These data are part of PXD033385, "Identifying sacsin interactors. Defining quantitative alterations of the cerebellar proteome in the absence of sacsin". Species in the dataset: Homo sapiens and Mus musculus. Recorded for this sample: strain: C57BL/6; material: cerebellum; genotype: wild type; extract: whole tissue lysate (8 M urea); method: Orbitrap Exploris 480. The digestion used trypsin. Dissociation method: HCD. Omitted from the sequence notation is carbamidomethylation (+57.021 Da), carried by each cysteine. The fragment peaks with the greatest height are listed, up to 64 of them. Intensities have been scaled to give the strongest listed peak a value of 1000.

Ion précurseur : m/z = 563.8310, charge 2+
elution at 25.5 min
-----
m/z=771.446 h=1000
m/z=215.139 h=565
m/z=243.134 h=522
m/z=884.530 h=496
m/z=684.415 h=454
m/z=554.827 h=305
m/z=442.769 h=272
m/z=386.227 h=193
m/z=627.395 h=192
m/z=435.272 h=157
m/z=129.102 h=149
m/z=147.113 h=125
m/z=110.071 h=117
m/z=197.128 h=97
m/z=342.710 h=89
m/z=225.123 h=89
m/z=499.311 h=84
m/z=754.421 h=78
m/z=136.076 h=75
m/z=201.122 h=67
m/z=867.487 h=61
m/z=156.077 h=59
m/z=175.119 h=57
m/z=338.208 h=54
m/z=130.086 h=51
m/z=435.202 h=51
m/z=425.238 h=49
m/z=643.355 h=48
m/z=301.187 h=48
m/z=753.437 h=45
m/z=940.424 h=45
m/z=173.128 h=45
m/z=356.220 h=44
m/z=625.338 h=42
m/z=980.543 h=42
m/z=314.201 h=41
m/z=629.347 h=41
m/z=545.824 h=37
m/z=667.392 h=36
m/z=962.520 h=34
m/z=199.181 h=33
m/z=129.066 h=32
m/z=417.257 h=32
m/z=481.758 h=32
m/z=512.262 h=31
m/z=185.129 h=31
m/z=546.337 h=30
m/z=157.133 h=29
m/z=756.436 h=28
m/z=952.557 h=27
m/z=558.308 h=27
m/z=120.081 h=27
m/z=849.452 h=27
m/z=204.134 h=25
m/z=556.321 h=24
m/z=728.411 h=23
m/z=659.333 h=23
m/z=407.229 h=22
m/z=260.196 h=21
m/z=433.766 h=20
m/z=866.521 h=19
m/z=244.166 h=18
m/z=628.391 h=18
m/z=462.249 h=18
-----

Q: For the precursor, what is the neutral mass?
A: Neutral mass: 1125.647 Da; formula: (m/z − 1.00728) × 2.

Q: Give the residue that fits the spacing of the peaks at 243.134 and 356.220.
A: The gap is 113.086, which matches leucine or isoleucine (L/I), residue mass 113.084.

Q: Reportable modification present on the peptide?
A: Negative.

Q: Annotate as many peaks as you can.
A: 129.10 is y1-H2O; 130.09 is y1-NH3; 147.11 is y1; 173.13 is internal LS-CO; 201.12 is internal LS; 215.14 is a2; 225.12 is b2-H2O; 243.13 is b2; 260.20 is y2; 314.20 is y5(2+); 338.21 is b3-H2O; 342.71 is y6(2+); 356.22 is b3; 386.23 is y7(2+); 425.24 is b4-H2O; 433.77 is y8-H2O(2+); 442.77 is y8(2+); 499.31 is y9(2+); 554.83 is parent-H2O(2+); 627.40 is y5; 667.39 is y6-NH3; 684.42 is y6; 753.44 is y7-H2O; 754.42 is y7-NH3; 771.45 is y7; 849.45 is b8-H2O; 866.52 is y8-H2O; 884.53 is y8; 952.56 is a9; 980.54 is b9

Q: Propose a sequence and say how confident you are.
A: ELLSGPNRLK (very high)

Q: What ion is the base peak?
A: The peak at m/z 771.446 is the ion y7, which here means the last 7 residues (SGPNRLK), charge 1+.